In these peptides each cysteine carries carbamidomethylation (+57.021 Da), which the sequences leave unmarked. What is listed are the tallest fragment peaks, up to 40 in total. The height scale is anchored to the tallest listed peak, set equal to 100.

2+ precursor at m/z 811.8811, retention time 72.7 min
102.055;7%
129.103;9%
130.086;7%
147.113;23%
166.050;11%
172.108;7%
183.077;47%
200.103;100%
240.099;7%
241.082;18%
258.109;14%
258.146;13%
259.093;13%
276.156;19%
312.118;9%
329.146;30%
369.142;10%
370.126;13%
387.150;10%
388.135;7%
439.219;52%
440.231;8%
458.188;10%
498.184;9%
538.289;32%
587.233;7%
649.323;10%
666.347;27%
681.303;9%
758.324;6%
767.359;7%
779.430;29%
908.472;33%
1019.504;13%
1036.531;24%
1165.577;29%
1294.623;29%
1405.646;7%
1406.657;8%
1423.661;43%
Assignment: AQEEEQELQVYEK - confident
PTMs: none | Intensity explained: 94% | Cleavages seen: 11 of 12 | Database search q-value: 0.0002 | Protein match: DNA replication licensing factor MCM3 (MCM3, Q5ZMN2) | Observed mass: 1621.748 Da | Peptide ends: one end was not made by the enzyme | Stretches of unproven order: A1-Q2
Fragment assignments:
102.055,imm(E)
129.103,y1-H2O
130.086,y1-NH3
147.113,y1
172.108,a2
183.077,b2-NH3
200.103,b2
240.099,internal-QE-H2O
241.082,internal-EE-H2O
258.109,internal-QE
258.146,y2-H2O
259.093,internal-EE
276.156,y2
312.118,b3-NH3
329.146,b3
369.142,internal-QEE-H2O
370.126,internal-EEE-H2O
387.150,internal-QEE
388.135,internal-EEE
439.219,y3
458.188,b4
538.289,y4
587.233,b5
649.323,y5-NH3
666.347,y5
767.359,y12-H2O^2
779.430,y6
908.472,y7
1019.504,y8-NH3
1036.531,y8
1165.577,y9
1294.623,y10
1405.646,y11-H2O
1406.657,y11-H2O M+1
1423.661,y11

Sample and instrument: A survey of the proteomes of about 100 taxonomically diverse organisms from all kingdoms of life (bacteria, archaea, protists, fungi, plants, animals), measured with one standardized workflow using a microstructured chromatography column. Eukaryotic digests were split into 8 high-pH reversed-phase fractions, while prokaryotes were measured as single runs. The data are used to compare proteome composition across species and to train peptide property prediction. The sample: organism: Gallus gallus; fraction: high-pH fraction 7. Digestion: trypsin. Setup: Q Exactive, HCD.